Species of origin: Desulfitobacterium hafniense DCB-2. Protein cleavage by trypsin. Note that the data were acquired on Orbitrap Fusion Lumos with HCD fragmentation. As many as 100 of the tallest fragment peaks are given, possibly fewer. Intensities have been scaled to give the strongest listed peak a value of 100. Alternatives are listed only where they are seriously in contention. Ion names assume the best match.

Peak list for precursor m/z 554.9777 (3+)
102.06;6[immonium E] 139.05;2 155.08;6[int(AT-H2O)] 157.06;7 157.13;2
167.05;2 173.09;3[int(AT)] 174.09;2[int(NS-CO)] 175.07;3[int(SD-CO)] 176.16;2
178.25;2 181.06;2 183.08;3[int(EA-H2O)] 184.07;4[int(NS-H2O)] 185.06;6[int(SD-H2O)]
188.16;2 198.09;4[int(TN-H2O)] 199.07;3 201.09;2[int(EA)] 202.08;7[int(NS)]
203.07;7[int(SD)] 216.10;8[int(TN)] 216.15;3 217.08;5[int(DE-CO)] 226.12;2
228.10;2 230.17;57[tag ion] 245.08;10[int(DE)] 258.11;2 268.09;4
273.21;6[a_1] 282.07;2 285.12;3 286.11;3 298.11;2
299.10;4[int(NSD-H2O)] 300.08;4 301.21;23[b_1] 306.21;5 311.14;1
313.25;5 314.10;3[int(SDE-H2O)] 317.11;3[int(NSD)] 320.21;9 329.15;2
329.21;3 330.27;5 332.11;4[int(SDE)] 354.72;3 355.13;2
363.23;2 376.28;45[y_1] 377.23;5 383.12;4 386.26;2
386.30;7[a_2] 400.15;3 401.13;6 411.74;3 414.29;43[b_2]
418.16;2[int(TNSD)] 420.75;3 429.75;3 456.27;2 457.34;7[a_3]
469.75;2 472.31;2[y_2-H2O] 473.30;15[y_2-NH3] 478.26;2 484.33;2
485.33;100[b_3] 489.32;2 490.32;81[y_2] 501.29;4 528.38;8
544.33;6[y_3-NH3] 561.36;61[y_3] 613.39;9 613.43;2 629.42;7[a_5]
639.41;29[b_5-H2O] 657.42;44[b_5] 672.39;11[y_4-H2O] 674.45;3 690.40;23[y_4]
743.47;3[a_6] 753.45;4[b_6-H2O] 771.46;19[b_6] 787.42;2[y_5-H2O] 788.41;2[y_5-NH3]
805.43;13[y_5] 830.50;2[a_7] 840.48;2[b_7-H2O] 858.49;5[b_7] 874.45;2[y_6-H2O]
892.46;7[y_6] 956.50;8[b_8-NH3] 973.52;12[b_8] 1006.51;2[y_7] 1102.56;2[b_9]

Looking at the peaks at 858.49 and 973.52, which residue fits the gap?
The distance between the peaks is 115.03, which fits the residue mass of aspartate (D), 115.03.

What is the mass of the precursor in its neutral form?
Subtract 1.00728 from the m/z and multiply the result by 3: 1661.911 Da.

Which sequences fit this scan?
[TMT6plex]-ALAATNSDEANK[TMT6plex] (0.99)

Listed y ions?
y1, y2, y3, y4, y5, y6 and y7.

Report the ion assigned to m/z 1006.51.
You are looking at y_7 at m/z 1006.51, which corresponds to the last 7 residues (NSDEANK), charge 1+.

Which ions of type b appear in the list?
b1, b2, b3, b5, b6, b7, b8 and b9.